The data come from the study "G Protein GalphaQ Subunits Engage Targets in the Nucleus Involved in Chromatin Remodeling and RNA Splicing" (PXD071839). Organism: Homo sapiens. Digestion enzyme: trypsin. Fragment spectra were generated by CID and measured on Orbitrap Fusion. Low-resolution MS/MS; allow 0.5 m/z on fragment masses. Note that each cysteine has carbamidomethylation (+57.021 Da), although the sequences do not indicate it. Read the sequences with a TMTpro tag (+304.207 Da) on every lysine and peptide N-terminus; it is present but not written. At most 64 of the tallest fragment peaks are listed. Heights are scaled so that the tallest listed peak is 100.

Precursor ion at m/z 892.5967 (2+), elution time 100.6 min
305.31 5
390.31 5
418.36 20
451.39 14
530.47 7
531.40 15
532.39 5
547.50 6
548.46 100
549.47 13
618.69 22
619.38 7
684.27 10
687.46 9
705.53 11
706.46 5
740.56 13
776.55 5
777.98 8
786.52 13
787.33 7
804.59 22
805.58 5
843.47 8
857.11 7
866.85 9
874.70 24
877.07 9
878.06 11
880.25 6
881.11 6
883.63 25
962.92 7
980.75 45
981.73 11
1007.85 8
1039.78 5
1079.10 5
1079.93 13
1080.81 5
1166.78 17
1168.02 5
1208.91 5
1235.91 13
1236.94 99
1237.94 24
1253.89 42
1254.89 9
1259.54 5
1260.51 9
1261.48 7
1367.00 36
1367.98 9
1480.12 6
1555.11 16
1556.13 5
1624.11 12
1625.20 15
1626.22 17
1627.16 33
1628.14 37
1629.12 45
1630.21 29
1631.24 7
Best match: LLSSVKPK
Reliability: near certain, 99%
Modifications: only the fixed ones | Monoisotopic mass: 1783.1753 Da | Share of listed intensity explained: 60% | Cleavages seen: 7 of 7 | Taxon: Homo sapiens | Neutral mass: 1783.179 Da
Annotated peaks:
a1: 390.31
b1: 418.36
y1: 451.39
y2-18: 530.47
b2: 531.40
b2 iso1: 532.39
y2: 548.46
y2 iso1: 549.47
y7^2: 684.27
b4-18: 687.46
b4: 705.53
b4 iso1: 706.46
a5: 776.55
b5-18: 786.52
b5-18 iso1: 787.33
b5: 804.59
b5 iso1: 805.58
precursor-18^2: 883.63
y3: 980.75
y3 iso1: 981.73
y4: 1079.93
y4 iso1: 1080.81
y5: 1166.78
a6: 1208.91
y6-18: 1235.91
b6: 1236.94
b6 iso1: 1237.94
y6: 1253.89
y6 iso1: 1254.89
y7: 1367.00
y7 iso1: 1367.98